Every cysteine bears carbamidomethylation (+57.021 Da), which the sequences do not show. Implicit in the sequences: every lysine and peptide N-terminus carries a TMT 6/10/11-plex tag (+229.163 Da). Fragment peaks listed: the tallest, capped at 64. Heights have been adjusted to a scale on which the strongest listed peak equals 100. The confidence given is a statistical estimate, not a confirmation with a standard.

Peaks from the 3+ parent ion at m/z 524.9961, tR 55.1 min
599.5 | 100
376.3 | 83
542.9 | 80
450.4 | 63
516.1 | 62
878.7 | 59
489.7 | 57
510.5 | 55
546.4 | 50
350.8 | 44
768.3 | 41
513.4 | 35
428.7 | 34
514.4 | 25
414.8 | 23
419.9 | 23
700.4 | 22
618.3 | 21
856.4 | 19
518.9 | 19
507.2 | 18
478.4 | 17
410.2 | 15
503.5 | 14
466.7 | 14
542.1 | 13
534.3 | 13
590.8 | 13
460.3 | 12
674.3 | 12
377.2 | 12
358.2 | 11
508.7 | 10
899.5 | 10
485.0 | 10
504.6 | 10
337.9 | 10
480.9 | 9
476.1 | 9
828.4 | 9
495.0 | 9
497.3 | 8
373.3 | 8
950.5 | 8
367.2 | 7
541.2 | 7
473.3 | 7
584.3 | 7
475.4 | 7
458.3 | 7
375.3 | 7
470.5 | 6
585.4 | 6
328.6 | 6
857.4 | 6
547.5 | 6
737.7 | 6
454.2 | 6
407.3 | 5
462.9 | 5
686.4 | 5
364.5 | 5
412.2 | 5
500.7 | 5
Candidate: STSLPLAQGIK
Probability: 99%
Chemical formula: C65[13C]8H127N15[15N]2O20; Share of listed intensity explained: 39%; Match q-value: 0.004; Protein's organism: Mus musculus; Neutral mass: 1571.966 Da; Peptide ends: one end was not made by the enzyme; Stretches of unproven order: S1-L4, P5-L6
Marked peaks:
- 337.9: y4²⁺
- 358.2: b5²⁺ or y1-H2O
- 373.3: y5²⁺
- 376.3: y1
- 377.2: y1 isotope
- 414.8: b6²⁺
- 450.4: b7²⁺
- 478.4: y7²⁺
- 542.9: b9²⁺
- 546.4: y3
- 547.5: y3 isotope
- 599.5: b10²⁺
- 618.3: b4
- 674.3: y4
- 828.4: b6
- 899.5: b7

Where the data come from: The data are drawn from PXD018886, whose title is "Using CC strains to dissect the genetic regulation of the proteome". The biological source of the sample is Mus musculus. Digestion enzyme: trypsin. Instrument = Orbitrap Fusion Lumos; fragmentation = CID. Low-resolution MS/MS; allow 0.5 m/z on fragment masses.